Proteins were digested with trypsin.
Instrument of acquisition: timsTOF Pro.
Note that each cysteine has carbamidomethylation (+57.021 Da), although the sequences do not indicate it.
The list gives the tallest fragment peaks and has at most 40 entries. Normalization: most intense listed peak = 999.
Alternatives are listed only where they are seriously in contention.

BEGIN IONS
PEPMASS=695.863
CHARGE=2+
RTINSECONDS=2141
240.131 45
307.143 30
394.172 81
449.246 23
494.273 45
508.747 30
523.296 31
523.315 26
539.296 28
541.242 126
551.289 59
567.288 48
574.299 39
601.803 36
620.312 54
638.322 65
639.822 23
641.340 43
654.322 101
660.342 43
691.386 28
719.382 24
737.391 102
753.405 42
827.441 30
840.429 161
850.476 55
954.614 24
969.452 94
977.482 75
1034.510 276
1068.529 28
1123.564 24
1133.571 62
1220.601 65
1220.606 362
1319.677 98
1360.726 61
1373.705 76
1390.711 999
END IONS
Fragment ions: 307.14: y2 +CK, 394.17: y3 +S, 541.24: y4 +F, 654.32: y5 +I, 753.41: y6 +V, 840.43: y7 +S, 977.48: y8 +H, 1034.51: y9 +G, 1133.57: y10 +V, 567.29: y10++, 1220.61: y11 +S, 1319.68: y12 +V, 660.34: y12++, 551.29: b6, 638.32: b7 +S, 737.39: b8 +V, 850.48: b9 +I, 508.75: y9-H2O++, 601.80: y11-H2O++, 240.13: b3-H2O, 620.31: b7-H2O, 719.38: b8-H2O, 523.30: a6, 1390.71: prec
Ranking: {"AVSVGHSVIFSCK": 0.99}
Mods: only the fixed ones
Molecular formula: C61H99N17O18S
Calculated mass: 1389.7075 Da
Cleavages seen: 11 of 12
Observed mass: 1389.711 Da
Order not shown by the fragments: C12-K13